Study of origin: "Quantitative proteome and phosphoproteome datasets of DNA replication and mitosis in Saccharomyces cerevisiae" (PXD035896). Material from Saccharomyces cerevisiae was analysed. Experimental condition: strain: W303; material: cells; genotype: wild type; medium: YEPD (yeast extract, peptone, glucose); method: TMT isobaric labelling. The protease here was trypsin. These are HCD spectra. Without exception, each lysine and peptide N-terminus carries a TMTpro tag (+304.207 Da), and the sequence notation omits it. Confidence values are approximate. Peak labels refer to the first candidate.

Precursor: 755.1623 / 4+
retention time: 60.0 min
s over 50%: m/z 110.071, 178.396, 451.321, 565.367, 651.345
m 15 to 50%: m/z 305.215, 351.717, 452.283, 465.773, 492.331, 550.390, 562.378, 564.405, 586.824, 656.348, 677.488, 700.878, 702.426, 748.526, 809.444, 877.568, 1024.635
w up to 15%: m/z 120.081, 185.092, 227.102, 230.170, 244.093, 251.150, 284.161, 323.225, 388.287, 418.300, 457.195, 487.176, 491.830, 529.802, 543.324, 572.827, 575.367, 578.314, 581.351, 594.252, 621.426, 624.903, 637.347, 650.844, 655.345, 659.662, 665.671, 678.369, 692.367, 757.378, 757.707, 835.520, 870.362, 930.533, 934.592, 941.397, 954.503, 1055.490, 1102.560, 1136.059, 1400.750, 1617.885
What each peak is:
451.321 y1
565.367 b2
110.071 imm(H)
651.345 b8^2+
564.405 y2
452.283 b1
465.773 b5^2+
351.717 b3^2+
877.568 y5
700.878 b9^2+
702.426 b3
748.526 y4
809.444 y11^2+
1024.635 y6
586.824 b7^2+
677.488 y3
305.215 cleaved tag
120.081 imm(F)
529.802 b6^2+
757.707 b16^3+ iso1
1400.750 b9
594.252 PETEH internal
1617.885 y11
930.533 b5
692.367 b9-NH3^2+
244.093 DQ internal
227.102 PE internal
757.378 b16^3+
457.195 PETE internal
251.150 IH internal
487.176 DQNE internal
581.351 y7^2+
578.314 b7-NH3^2+
What it could be:
1) FIHLDQNEVPETEHFEAIIK: 99%
PTMs: only the fixed ones
Formula: C126[13C]14H215N29[15N]4O40
Theoretical neutral mass: 3016.6155 Da
Cleavages seen: 15 of 19
Protein's organism: Saccharomyces cerevisiae
Measured neutral mass: 3016.620 Da